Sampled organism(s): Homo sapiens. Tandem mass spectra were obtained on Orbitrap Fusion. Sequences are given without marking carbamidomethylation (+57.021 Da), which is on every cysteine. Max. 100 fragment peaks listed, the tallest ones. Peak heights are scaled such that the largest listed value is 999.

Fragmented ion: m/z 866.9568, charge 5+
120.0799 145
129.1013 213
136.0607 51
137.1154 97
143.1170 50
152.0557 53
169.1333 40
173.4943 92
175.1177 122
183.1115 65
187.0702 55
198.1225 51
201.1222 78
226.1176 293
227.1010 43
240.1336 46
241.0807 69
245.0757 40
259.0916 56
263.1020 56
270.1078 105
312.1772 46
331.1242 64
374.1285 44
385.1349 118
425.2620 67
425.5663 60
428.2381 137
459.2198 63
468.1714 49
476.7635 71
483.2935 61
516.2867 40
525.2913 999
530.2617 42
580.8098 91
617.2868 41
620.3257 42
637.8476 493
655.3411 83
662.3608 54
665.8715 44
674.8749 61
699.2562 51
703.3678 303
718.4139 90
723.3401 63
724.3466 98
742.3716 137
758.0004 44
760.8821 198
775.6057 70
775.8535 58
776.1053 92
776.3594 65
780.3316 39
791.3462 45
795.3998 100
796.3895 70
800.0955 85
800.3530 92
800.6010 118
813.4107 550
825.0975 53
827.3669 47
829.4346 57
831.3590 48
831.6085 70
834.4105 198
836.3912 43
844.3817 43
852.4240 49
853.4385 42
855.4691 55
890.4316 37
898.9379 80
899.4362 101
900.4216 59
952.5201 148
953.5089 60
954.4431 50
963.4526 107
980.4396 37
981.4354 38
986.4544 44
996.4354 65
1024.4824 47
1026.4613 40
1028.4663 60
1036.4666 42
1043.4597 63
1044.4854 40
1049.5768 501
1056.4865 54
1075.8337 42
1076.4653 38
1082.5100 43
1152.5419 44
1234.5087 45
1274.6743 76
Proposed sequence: GSGEKPVSAPGDDT(ph)ES(ph)LHS(ph)QGEEEFDMPQPPHGHVLHR (high)
PTMs: phosphorylation on T14, phosphorylation on S16 and phosphorylation on S19 | Chemical formula: C173H263N52O71P3S | Cleavages seen: 20 of 37 | Taxon: Homo sapiens
Peak identities: 120.0799 imm F, 175.1177 y1, 187.0702 internal-GE, 198.1225 internal-PQ-CO, 226.1176 internal-PQ, 241.0807 internal-EE-H2O, 259.0916 internal-EE, 263.1020 internal-FD, 270.1078 internal-PGD, 312.1772 y2, 331.1242 b4, 385.1349 internal-PGDD, 425.2620 y3, 425.5663 y11³⁺, 428.2381 y7²⁺, 459.2198 b5, 476.7635 y8²⁺, 525.2913 y9²⁺, 580.8098 y10-NH3²⁺, 637.8476 y11²⁺, 655.3411 b7, 703.3678 y12²⁺, 718.4139 y6, 742.3716 b8, 760.8821 y13²⁺, 795.3998 b9-H2O, 796.3895 b9-NH3, 813.4107 b9, 834.4105 y14²⁺, 855.4691 y7, 890.4316 y15-NH3²⁺, 898.9379 y15²⁺, 899.4362 y15²⁺ 13C, 952.5201 y8, 953.5089 y8 13C, 954.4431 y16-H2O²⁺, 963.4526 y16²⁺, 1049.5768 y9, 1056.4865 y18²⁺, 1082.5100 b12, 1274.6743 y11